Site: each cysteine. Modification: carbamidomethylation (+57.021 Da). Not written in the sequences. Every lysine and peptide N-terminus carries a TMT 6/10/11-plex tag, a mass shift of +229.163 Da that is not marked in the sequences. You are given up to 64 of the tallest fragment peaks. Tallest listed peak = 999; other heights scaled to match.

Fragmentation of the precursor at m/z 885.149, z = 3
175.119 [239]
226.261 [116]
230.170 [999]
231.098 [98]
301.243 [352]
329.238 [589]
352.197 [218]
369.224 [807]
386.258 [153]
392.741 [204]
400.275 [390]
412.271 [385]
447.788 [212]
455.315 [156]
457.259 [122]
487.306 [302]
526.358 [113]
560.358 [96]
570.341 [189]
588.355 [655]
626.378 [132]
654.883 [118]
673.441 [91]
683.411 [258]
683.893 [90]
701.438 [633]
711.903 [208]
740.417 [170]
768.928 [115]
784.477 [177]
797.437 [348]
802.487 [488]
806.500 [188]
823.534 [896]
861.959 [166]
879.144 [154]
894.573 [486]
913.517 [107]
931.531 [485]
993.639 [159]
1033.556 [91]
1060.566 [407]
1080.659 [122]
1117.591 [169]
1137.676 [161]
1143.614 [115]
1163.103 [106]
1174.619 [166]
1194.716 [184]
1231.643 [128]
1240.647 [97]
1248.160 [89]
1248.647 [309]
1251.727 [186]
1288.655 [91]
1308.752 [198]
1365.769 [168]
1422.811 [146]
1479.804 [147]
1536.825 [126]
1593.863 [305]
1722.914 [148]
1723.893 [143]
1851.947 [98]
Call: VASTLTEEGGGGGGGGGSVAPKPPR (confident)
Monoisotopic mass: 2652.4237 Da
Explained intensity: 89%
Cleavages seen: 22 of 24
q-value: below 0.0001
Organism: Homo sapiens
Labelled peaks: 175.119 y1, 369.224 y3, 823.534 y5, 412.271 y5²⁺, 894.573 y6, 447.788 y6²⁺, 993.639 y7, 1080.659 y8, 1137.676 y9, 1194.716 y10, 1251.727 y11, 626.378 y11²⁺, 1308.752 y12, 654.883 y12²⁺, 1365.769 y13, 1422.811 y14, 711.903 y14²⁺, 1479.804 y15, 740.417 y15²⁺, 1536.825 y16, 768.928 y16²⁺, 1593.863 y17, 797.437 y17²⁺, 1722.914 y18, 861.959 y18²⁺, 1851.947 y19, 1033.556 y21²⁺, 1163.103 y24²⁺, 329.238 b1, 400.275 b2, 487.306 b3, 588.355 b4, 701.438 b5, 802.487 b6, 931.531 b7, 1060.566 b8, 1117.591 b9, 1174.619 b10, 1231.643 b11, 1288.655 b12, 352.197 y3-NH3, 806.500 y5-NH3, 570.341 b4-H2O, 784.477 b6-H2O, 913.517 b7-H2O, 301.243 a1, 560.358 a4, 673.441 a5, 879.144 precursor-H2O³⁺, 231.098 internal-TE, 455.315 internal-PK, 526.358 internal-APK, 230.170 cleaved tag

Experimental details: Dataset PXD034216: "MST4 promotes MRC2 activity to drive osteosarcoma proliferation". Taxonomy: Homo sapiens. The sample: strain: SaOS-2; material: osteosarcoma cells; tmt mix: MST4 overexpression and empty vector control, three replicates each. Protease for the digest: trypsin. Instrument and fragmentation method: Orbitrap Fusion, HCD.